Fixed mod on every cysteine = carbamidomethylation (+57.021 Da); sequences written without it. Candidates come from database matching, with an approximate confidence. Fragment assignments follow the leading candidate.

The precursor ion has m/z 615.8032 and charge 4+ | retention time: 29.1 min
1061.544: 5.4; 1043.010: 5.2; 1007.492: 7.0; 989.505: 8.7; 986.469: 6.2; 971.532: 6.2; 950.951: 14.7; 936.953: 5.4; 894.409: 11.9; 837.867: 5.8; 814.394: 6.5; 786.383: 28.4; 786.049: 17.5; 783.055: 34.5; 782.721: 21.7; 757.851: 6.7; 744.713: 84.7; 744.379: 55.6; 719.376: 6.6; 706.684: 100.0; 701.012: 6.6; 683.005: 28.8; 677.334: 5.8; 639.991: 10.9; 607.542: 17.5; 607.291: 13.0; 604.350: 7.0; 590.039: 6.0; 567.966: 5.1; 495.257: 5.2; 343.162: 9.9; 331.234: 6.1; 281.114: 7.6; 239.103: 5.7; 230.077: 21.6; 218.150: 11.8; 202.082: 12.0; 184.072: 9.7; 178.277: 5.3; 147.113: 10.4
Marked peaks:
mz,ion
147.113,y1 +K
218.150,y2 +A
331.234,y3 +L
604.350,y5 +CI
719.376,y6 +D
567.966,y15 3+
639.991,y17 3+ +TD
683.005,y18 3+ +E
706.684,y19 3+ +A
744.379,y20 3+ +L
782.721,y21 3+ +D
230.077,b2 +ND
343.162,b3 +L
202.082,a2
744.713,y20 3+ iso1
783.055,y21 3+ iso1
Likeliest peptide: NDLAETDRGNRLANNSDCILAK
Posterior probability: 0.99
Mods: only the fixed ones; Elemental formula: C98H166N34O38S; Theoretical neutral mass: 2459.1823 Da; Precursor mass error: +0.6 ppm; Share of listed intensity explained: 66%; Cleavages seen: 11 of 21; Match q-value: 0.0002; Observed mass: 2459.184 Da

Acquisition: Species in the dataset: Homo sapiens and Mus musculus. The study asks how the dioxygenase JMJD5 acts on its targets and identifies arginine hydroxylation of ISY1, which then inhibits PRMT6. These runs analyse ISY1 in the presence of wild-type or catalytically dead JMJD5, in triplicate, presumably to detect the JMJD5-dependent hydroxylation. Enzymatic digestion was performed using trypsin. Instrument: Orbitrap Fusion Lumos, HCD.